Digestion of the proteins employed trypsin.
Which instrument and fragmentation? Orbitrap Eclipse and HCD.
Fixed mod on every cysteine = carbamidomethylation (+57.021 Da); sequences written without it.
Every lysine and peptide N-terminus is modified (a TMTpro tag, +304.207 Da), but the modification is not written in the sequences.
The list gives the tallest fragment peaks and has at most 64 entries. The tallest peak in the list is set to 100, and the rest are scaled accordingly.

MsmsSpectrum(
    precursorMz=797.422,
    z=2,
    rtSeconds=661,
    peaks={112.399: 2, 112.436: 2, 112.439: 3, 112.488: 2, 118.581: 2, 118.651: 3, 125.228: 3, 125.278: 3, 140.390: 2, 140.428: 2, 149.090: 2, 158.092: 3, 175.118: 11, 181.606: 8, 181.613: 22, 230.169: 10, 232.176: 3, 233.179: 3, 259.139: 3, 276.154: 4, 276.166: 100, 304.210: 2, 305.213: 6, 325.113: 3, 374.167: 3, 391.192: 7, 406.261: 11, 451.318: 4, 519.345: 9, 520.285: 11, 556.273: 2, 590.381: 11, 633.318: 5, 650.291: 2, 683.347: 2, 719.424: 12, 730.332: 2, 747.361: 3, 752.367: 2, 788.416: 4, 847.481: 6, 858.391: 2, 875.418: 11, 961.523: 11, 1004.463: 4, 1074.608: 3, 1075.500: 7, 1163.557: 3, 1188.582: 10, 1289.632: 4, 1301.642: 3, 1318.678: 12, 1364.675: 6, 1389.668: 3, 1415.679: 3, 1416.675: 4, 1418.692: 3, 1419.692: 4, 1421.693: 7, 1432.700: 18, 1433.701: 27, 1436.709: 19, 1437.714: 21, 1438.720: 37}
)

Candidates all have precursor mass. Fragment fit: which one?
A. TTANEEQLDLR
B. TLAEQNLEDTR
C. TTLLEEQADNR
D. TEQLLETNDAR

Final answer: B, TLAEQNLEDTR.

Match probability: 0.99
Identified fragments: y1-NH3 at 158.092; y1 at 175.118; y2-NH3 at 259.139; y2 at 276.166; intact tag at 305.213; y3-NH3 at 374.167; y3 at 391.192; b1 at 406.261; b2 at 519.345; b3 at 590.381; y5 at 633.318; b4 at 719.424; y6-NH3 at 730.332; y6 at 747.361; parent-H2O++ at 788.416; b5 at 847.481; y7-NH3 at 858.391; y7 at 875.418; b6 at 961.523; y8 at 1004.463; b7 at 1074.608; y9 at 1075.500; y10 at 1188.582; b9-NH3 at 1301.642; b9 at 1318.678